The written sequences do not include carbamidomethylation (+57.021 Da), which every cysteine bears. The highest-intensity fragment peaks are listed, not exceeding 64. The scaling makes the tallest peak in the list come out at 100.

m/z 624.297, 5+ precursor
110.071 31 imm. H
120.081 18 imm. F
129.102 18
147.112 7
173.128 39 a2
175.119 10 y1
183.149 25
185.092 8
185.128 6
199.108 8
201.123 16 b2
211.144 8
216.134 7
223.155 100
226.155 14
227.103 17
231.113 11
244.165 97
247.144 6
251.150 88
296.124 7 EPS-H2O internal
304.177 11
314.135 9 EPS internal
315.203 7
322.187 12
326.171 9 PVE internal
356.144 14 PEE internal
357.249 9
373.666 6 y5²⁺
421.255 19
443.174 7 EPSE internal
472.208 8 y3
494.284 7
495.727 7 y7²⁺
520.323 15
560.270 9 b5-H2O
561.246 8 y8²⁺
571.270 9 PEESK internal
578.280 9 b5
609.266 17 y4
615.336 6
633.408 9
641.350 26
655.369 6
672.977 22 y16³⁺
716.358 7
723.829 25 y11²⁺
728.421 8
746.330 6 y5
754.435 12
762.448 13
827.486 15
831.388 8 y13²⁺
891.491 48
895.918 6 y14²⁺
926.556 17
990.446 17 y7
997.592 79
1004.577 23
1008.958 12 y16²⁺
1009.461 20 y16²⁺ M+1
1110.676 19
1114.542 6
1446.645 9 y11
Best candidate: SLFTEPSEPLPEESKPVEMPFHHCHR
Assignment confidence: fairly high, 90%
Chemical formula: C138H205N37O42S2
Matched intensity: 31%
From protein: Probable proton-coupled zinc antiporter SLC30A3 (SLC30A3, Q99726)
Location: 32-57
Species: Homo sapiens
Observed mass: 3116.449 Da
Order not shown by the fragments: S1-L2, F3-E5, P6-L10, P11-E12, S14-K15, P16-E18, P20-F21, C24-H25

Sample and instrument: The sample originates from Homo sapiens. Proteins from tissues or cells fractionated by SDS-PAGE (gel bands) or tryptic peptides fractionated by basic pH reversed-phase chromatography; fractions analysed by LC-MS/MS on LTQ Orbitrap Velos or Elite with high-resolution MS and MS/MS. Recorded for this sample: clinical group: histologically normal; time: adult; material: frontal cortex; extract: basic reversed-phase peptide fractionation; method: basic reversed-phase fractionation, LTQ Orbitrap Elite; fraction: 10. Digestion enzyme: trypsin. Fragmentation technique: HCD.